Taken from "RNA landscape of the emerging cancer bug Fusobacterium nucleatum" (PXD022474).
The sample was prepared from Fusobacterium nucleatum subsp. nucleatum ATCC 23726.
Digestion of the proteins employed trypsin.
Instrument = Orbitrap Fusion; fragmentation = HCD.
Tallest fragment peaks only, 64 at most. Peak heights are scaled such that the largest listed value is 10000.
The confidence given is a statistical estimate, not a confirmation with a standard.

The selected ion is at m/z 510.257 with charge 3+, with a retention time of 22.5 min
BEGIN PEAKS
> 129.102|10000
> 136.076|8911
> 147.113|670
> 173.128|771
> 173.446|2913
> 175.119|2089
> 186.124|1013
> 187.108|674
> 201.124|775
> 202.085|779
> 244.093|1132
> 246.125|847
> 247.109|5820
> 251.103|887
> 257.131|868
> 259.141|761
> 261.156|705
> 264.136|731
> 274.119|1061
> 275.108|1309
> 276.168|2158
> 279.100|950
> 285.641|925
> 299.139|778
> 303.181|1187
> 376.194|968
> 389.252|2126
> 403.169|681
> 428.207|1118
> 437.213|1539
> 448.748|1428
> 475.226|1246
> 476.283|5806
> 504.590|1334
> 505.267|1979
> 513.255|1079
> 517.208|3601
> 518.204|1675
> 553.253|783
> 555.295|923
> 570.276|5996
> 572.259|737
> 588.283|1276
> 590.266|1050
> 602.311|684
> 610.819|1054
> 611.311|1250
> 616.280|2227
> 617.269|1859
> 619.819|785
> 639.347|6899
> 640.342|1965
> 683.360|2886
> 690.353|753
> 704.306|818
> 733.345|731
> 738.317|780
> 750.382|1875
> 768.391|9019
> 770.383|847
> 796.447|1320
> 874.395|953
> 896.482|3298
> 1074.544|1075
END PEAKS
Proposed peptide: KYYN[Deamidated]YLIGHNSR
P(correct): 0.95
Molecular formula: C70H101N19O20 | Theoretical neutral mass: 1527.7470 Da | Backbone bonds with an ion: 7 of 11 | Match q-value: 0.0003 | Protein's organism: Fusobacterium nucleatum | Residues whose order the peaks leave open: K1-Y3, N4-Y5, N10-S11
What each peak is:
175.119 y1
376.194 y3
513.255 y4
257.131 y4^2+
570.276 y5
285.641 y5^2+
683.360 y6
796.447 y7
1074.544 y9
553.253 y5-NH3
505.267 internal-N[Deamidated]YLI
136.076 Y immonium